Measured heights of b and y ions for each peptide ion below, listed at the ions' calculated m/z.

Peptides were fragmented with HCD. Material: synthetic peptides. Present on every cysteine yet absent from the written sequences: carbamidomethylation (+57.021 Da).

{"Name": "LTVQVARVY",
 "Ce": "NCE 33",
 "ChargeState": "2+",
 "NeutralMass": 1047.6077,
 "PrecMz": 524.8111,
 "mz": [182.081,215.139,281.150,314.207,368.211,384.740,417.745,437.251,442.266,508.288,607.356,735.415,768.473,834.483,867.541,935.531],
 "intensity": [6,30,3,1,3,4,3,9,5,49,83,100,5,75,2,27],
 "ion": ["y1","b2","y2","b3","y6++","b7++","y7++","y3","b4","y4","y5","y6","b7","y7","b8","y8"]}

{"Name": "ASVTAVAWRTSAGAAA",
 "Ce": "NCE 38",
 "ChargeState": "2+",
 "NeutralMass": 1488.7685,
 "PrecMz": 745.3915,
 "mz": [159.076,161.092,258.145,289.151,359.193,360.188,430.230,529.298,600.335,704.369,890.448,942.516,961.485,1043.563,1060.553,1130.595,1131.591,1201.632,1232.638,1258.654,1329.691,1331.707],
 "intensity": [21,30,5,4,25,5,14,6,3,22,61,5,100,5,70,6,46,5,37,7,6,4],
 "ion": ["b2","y2","b3","y4","b4","y5","b5","b6","b7","y8","y9","b9","y10","b10","y11","b11","y12","b12","y13","b13","b14","y14"]}

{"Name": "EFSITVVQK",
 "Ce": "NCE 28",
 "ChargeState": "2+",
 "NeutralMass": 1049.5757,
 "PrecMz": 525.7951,
 "mz": [147.113,275.171,277.118,344.224,364.150,374.240,387.740,461.274,473.308,574.356,687.440,774.472,921.540],
 "intensity": [8,12,11,3,3,21,2,2,21,100,17,56,2],
 "ion": ["y1","y2","b2","y6++","b3","y3","y7++","y8++","y4","y5","y6","y7","y8"]}

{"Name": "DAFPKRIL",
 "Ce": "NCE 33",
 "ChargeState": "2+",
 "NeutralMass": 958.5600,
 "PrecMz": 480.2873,
 "mz": [187.071,265.195,313.721,334.140,387.255,401.287,422.774,529.382,626.435,773.503],
 "intensity": [13,2,42,3,19,12,4,16,100,10],
 "ion": ["b2","y4++","y5++","b3","y6++","y3","y7++","y4","y5","y6"]}

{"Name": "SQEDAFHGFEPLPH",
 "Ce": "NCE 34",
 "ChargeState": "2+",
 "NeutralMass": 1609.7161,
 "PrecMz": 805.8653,
 "mz": [156.077,216.098,253.130,366.214,460.167,463.266,531.205,623.262,678.273,796.399,815.332,872.353,933.458,1019.422,1080.526,1148.464,1245.517,1358.601,1395.633],
 "intensity": [86,21,100,3,4,9,6,3,3,8,13,9,7,11,3,23,5,12,3],
 "ion": ["y1","b2","y2","y3","b4","y4","b5","b11++","b6","y7","b7","b8","y8","b9","y9","b10","b11","b12","y12"]}